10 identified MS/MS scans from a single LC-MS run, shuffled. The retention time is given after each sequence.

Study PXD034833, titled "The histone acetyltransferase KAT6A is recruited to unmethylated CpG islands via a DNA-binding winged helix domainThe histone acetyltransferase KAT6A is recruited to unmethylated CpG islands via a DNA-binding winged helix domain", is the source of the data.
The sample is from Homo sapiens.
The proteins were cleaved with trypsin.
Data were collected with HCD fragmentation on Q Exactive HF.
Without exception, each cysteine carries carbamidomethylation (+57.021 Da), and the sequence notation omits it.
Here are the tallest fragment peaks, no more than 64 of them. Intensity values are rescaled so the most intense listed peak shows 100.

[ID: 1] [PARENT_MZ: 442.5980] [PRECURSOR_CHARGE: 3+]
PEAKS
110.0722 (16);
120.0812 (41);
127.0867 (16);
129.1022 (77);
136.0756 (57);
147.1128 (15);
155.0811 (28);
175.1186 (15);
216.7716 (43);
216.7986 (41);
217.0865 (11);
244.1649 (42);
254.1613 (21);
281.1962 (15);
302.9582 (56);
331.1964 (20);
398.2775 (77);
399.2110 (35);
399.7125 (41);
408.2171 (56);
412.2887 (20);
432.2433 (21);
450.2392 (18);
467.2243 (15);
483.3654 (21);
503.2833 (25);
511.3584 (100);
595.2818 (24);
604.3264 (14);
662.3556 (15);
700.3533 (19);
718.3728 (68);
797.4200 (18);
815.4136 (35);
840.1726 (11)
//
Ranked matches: {"KAVVLPGGTATSPK": "99%"}
What each peak is:
mz,ion
511.3584,b_5
398.2775,b_4
129.1022,y_1-H2O
718.3728,y_8
408.2171,y_9 2+
244.1649,y_2
815.4136,y_9
399.2110,y_9-H2O 2+
155.0811,internal PG
503.2833,y_5
432.2433,y_4
483.3654,a_5
331.1964,y_3
700.3533,y_8-H2O
797.4200,y_9-H2O
127.0867,internal PG-CO
147.1128,y_1
281.1962,b_3-H2O
604.3264,y_6
Recorded at 38.7 min

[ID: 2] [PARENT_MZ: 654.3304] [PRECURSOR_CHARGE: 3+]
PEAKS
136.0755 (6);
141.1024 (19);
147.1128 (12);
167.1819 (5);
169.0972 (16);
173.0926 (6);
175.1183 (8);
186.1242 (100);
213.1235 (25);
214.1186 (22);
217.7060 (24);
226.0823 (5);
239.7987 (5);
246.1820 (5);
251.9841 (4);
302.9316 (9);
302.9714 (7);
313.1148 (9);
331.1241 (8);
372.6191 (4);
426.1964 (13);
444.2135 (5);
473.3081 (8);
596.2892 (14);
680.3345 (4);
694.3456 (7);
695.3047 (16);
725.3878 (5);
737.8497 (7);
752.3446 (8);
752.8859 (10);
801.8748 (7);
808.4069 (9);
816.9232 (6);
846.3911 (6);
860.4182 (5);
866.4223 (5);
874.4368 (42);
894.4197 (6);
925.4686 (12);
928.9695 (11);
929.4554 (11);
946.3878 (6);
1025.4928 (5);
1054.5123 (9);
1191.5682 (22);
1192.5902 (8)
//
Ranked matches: {"NVDQSLIHEAEHDNLVK": "99%"}
What each peak is:
mz,ion
186.1242,a_2
874.4368,y_15 2+
214.1186,b_2
1191.5682,y_10
596.2892,y_10 2+
147.1128,y_1
925.4686,y_8
752.8859,y_13 2+
313.1148,internal DQS-H2O
808.4069,y_14-NH3 2+
1054.5123,y_9
331.1241,internal DQS
473.3081,y_4
801.8748,b_14 2+
816.9232,y_14 2+
246.1820,y_2
725.3878,y_6
Recorded at 54.7 min

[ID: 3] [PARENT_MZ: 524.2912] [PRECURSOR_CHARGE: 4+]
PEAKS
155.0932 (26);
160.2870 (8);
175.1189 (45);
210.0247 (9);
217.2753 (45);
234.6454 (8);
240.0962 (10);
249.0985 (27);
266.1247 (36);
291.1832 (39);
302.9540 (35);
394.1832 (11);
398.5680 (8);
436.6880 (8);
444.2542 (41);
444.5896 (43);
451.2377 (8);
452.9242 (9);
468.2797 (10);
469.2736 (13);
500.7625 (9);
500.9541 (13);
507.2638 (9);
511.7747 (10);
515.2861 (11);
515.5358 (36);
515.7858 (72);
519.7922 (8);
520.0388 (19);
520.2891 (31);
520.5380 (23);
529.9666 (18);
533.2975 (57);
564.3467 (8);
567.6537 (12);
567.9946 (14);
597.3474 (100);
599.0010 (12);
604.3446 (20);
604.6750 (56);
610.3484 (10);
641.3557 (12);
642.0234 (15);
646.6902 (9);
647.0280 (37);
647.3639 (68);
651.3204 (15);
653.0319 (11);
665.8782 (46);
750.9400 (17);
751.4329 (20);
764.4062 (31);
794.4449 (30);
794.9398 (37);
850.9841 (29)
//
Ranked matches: {"HQQLSGLHKQNLEIHRR": "99%"}
What each peak is:
mz,ion
597.3474,y_9 2+
533.2975,y_8 2+
665.8782,y_10 2+
175.1189,y_1
444.5896,y_10 3+ isotope
444.2542,y_10 3+
291.1832,y_4 2+
794.9398,y_13 2+ isotope
266.1247,b_2
520.2891,parent-NH3 4+ isotope
764.4062,b_7
794.4449,y_13 2+
850.9841,y_14 2+
249.0985,b_2-NH3
520.5380,parent-NH3 4+ 2nd isotope
520.0388,parent-NH3 4+
529.9666,y_13 3+
750.9400,y_12 2+
651.3204,b_6
500.9541,y_12 3+
469.2736,y_7 2+
567.6537,y_14 3+
515.2861,b_9 2+
653.0319,y_16 3+
394.1832,b_3
468.2797,y_3
610.3484,y_15 3+
507.2638,b_4
451.2377,b_8 2+
519.7922,parent-H2O 4+
234.6454,y_3 2+
398.5680,y_9 3+
Recorded at 33.7 min

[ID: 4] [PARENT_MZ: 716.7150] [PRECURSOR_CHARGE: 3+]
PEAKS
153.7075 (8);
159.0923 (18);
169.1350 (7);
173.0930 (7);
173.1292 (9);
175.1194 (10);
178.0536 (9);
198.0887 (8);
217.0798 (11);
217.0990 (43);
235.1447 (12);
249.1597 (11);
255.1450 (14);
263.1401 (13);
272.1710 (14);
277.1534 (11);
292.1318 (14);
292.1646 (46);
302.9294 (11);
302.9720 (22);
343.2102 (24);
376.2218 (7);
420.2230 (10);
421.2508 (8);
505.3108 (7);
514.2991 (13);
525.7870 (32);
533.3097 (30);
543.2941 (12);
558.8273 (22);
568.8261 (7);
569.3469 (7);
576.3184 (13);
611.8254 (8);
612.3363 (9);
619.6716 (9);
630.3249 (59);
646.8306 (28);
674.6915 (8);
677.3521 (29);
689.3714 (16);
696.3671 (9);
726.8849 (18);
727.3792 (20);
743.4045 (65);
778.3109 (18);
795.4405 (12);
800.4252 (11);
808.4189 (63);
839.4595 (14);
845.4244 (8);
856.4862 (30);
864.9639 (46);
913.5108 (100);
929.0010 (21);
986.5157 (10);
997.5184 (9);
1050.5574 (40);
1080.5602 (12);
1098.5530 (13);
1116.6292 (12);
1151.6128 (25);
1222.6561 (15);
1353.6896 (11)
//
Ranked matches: {"GAYKIYVMATHGILSAEAPR": "99%"}
What each peak is:
mz,ion
913.5108,y_9
743.4045,y_7
808.4189,y_15 2+
630.3249,y_6
292.1646,internal YK
864.9639,y_16 2+
1050.5574,y_10
525.7870,y_10 2+
856.4862,y_8
533.3097,b_5
677.3521,y_13 2+
646.8306,b_12 2+
1151.6128,y_11
343.2102,y_3
929.0010,y_17 2+
726.8849,y_14 2+
1222.6561,y_12
255.1450,y_2-NH3
839.4595,y_8-NH3
292.1318,b_3
272.1710,y_2
576.3184,y_11 2+
1098.5530,b_10
263.1401,y_5-H2O 2+
543.2941,y_5
1080.5602,b_10-H2O
795.4405,b_7
1353.6896,y_13
249.1597,internal IY-CO
277.1534,internal IY
420.2230,b_4
175.1194,y_1
997.5184,b_9
619.6716,y_17 3+
696.3671,b_6
611.8254,y_12 2+
505.3108,a_5
173.0930,internal AT
376.2218,internal IYV
Recorded at 63.7 min

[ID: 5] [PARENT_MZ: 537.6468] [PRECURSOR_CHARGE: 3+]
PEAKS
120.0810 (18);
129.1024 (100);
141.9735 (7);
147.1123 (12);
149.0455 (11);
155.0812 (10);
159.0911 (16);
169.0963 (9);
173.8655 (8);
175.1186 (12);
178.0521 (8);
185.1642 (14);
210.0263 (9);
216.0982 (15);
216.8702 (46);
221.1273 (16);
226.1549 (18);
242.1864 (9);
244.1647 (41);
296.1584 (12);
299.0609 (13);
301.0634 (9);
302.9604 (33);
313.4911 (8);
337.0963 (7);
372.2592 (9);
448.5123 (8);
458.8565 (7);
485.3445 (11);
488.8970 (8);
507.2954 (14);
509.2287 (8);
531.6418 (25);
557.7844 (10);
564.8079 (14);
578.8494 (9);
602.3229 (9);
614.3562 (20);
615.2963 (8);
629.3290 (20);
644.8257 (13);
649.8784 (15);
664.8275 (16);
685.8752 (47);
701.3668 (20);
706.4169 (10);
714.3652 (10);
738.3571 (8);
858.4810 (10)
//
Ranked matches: {"QALAAWDKELIKPK": "99%"}
What each peak is:
mz,ion
129.1024,y_1-H2O
244.1647,y_2
531.6418,parent-H2O 3+
614.3562,y_10 2+
226.1549,y_2-H2O
159.0911,imm. W
649.8784,y_11 2+
296.1584,b_3-NH3
147.1123,y_1
485.3445,y_4
706.4169,y_12 2+
372.2592,y_3
738.3571,b_7-H2O
Recorded at 52.5 min

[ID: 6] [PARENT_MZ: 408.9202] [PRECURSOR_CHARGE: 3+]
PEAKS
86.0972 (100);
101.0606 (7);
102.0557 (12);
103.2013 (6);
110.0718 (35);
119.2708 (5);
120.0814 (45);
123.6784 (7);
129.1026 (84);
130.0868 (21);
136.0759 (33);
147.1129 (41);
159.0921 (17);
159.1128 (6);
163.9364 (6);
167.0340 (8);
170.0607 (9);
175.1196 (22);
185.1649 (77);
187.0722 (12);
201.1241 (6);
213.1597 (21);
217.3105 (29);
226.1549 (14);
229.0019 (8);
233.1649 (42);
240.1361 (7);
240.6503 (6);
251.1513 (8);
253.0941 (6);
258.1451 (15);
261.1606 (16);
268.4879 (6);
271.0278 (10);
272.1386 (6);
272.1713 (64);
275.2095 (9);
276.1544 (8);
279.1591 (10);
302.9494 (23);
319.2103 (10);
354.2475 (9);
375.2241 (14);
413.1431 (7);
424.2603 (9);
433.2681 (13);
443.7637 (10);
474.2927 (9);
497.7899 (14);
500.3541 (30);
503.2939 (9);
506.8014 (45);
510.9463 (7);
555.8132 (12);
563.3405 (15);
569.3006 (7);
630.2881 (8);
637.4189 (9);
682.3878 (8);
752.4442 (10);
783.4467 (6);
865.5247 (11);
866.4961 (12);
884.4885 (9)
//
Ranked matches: {"VLFLDHPKKK": "99%"}
What each peak is:
mz,ion
86.0972,imm. L/I
129.1026,y_1-H2O
185.1649,a_2
506.8014,y_8 2+
120.0814,imm. F
233.1649,internal LF-CO
147.1129,y_1
110.0718,imm. H
500.3541,y_4
130.0868,y_1-NH3
213.1597,b_2
261.1606,internal LF
563.3405,y_9 2+
497.7899,y_8-H2O 2+
226.1549,internal PK
433.2681,y_7 2+
865.5247,y_7
319.2103,y_5 2+
752.4442,y_6
424.2603,y_7-H2O 2+
637.4189,y_5
275.2095,y_2
354.2475,internal PKK
253.0941,internal DH
Recorded at 34.8 min

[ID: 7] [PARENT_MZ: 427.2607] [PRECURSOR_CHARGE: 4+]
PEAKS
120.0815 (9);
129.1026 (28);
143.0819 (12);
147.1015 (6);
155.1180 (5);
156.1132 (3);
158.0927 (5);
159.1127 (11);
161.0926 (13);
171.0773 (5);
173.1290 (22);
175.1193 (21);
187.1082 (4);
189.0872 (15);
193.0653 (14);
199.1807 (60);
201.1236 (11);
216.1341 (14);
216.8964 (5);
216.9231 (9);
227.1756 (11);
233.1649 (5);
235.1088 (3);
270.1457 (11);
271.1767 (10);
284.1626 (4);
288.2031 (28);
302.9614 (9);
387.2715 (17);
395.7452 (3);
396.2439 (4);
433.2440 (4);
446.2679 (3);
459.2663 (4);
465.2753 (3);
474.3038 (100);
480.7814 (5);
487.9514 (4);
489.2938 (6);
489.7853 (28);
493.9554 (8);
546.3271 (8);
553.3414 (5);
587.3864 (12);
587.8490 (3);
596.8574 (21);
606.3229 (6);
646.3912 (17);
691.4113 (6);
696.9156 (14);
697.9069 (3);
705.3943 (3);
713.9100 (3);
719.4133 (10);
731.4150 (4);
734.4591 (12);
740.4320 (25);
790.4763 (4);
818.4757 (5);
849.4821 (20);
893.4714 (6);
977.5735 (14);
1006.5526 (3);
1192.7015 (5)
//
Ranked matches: {"LISTVSKKDFISVLR": "99%"}
What each peak is:
mz,ion
474.3038,y_4
199.1807,a_2
288.2031,y_2
740.4320,y_13 2+
173.1290,internal IS-CO
596.8574,y_10 2+
175.1193,y_1
849.4821,y_7
387.2715,y_3
646.3912,y_11 2+
189.0872,internal ST
216.1341,internal SK
696.9156,y_12 2+
977.5735,y_8
161.0926,internal ST-CO
734.4591,y_6
587.3864,y_5
227.1756,b_2
159.1127,internal VS-CO
201.1236,internal IS
271.1767,y_2-NH3
120.0815,imm. F
493.9554,y_13 3+
489.2938,y_8 2+
553.3414,y_9 2+
1192.7015,y_10
171.0773,internal ST-H2O
158.0927,y_1-NH3
480.7814,y_8-NH3 2+
187.1082,internal VS
587.8490,y_10-H2O 2+
Recorded at 57.7 min

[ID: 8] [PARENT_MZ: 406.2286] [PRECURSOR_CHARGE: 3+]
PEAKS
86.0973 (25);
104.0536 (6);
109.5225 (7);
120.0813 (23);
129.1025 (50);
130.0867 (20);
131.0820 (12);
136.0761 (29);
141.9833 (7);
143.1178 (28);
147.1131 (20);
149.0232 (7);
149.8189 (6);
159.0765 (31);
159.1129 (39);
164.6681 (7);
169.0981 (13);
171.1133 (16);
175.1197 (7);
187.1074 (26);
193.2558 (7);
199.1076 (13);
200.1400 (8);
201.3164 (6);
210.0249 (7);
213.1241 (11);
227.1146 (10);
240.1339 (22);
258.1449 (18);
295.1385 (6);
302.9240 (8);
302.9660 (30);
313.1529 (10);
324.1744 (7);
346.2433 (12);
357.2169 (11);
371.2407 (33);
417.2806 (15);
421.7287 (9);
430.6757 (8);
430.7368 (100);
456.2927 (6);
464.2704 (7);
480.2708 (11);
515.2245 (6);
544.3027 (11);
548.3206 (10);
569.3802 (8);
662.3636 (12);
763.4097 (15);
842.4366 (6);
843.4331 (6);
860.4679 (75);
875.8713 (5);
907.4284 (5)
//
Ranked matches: {"VSAVPTNMAAKK": "99%"}
What each peak is:
mz,ion
430.7368,y_8 2+
860.4679,y_8
129.1025,y_1-H2O
159.1129,a_2
159.0765,internal SA
143.1178,internal AV-CO
187.1074,b_2
240.1339,b_3-H2O
147.1131,y_1
130.0867,y_1-NH3
258.1449,b_3
171.1133,internal AV
763.4097,y_7
417.2806,y_4
199.1076,internal PT
169.0981,b_2-H2O
131.0820,internal SA-CO
662.3636,y_6
346.2433,y_3
357.2169,b_4
480.2708,y_9 2+
313.1529,internal PTN
548.3206,y_5
421.7287,y_8-H2O 2+
200.1400,internal AK
843.4331,y_8-NH3
104.0536,imm. M
515.2245,internal PTNMA
295.1385,internal PTN-H2O
Recorded at 35.4 min

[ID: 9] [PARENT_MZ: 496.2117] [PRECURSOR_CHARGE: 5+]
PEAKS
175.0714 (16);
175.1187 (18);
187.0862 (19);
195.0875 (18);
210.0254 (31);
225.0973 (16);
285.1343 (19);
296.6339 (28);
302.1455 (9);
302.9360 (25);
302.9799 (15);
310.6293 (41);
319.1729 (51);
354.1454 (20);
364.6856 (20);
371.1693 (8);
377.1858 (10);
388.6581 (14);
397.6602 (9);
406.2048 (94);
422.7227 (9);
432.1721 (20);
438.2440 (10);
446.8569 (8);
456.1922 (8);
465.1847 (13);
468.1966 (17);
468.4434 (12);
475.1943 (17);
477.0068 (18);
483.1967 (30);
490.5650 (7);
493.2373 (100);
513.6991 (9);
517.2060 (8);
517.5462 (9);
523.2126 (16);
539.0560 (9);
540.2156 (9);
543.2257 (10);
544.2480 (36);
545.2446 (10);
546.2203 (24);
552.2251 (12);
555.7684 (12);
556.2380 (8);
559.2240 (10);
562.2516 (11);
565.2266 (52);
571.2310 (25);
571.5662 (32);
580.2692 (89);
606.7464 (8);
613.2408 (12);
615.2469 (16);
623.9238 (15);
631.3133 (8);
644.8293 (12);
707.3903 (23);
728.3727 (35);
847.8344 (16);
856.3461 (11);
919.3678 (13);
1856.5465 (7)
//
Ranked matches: {"HGSGSGHSSSYGQHGSGSGWSSSSGR": "99%"}
What each peak is:
mz,ion
493.2373,y_5
406.2048,y_4
580.2692,y_6
319.1729,y_3
310.6293,b_7 2+
571.5662,b_19 3+ isotope
483.1967,b_6
571.2310,b_19 3+
432.1721,b_10-H2O 2+
354.1454,b_8 2+
175.1187,y_1
195.0875,b_2
475.1943,b_15 3+
523.2126,b_17 3+
615.2469,b_13 2+
225.0973,internal HS
847.8344,b_19-NH3 2+
175.0714,internal SS
388.6581,b_9-H2O 2+
465.1847,b_6-H2O
552.2251,b_18 3+
562.2516,y_6-H2O
856.3461,b_19 2+
397.6602,b_9 2+
513.6991,b_11-H2O 2+
302.1455,y_3-NH3
556.2380,y_12 2+
606.7464,b_13-NH3 2+
456.1922,b_14 3+
Recorded at 23.6 min

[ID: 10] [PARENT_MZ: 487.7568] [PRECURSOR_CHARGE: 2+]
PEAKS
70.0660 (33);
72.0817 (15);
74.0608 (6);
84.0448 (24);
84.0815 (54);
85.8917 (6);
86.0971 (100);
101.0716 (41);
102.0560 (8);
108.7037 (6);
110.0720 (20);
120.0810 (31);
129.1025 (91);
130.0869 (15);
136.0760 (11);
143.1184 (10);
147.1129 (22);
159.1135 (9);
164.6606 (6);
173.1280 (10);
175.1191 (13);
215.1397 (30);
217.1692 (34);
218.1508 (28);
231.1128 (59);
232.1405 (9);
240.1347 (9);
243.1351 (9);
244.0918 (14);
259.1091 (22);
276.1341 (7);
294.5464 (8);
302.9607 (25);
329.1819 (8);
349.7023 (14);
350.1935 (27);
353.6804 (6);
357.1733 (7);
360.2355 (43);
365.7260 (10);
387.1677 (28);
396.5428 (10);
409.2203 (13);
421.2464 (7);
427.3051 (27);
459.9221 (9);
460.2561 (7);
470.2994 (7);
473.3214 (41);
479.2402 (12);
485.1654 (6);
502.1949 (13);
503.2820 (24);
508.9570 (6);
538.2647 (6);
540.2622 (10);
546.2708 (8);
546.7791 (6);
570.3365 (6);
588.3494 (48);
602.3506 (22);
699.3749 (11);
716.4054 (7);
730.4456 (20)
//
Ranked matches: {"(-17.03)-QFQDLGRK": "99%"}
What each peak is:
mz,ion
86.0971,imm. L/I
129.1025,y_1-H2O
231.1128,a_2
84.0815,imm. K-NH3
588.3494,y_5
360.2355,y_3
473.3214,y_4
101.0716,imm. Q
120.0810,imm. F
387.1677,b_3
350.1935,y_6-NH3 2+
84.0448,a_1
259.1091,b_2
147.1129,y_1
130.0869,y_1-NH3
244.0918,internal QD
349.7023,y_6-H2O 2+
502.1949,b_4
479.2402,parent-NH3 2+
699.3749,y_6-NH3
276.1341,internal FQ
716.4054,y_6
485.1654,b_4-NH3
570.3365,y_5-H2O
Recorded at 47.8 min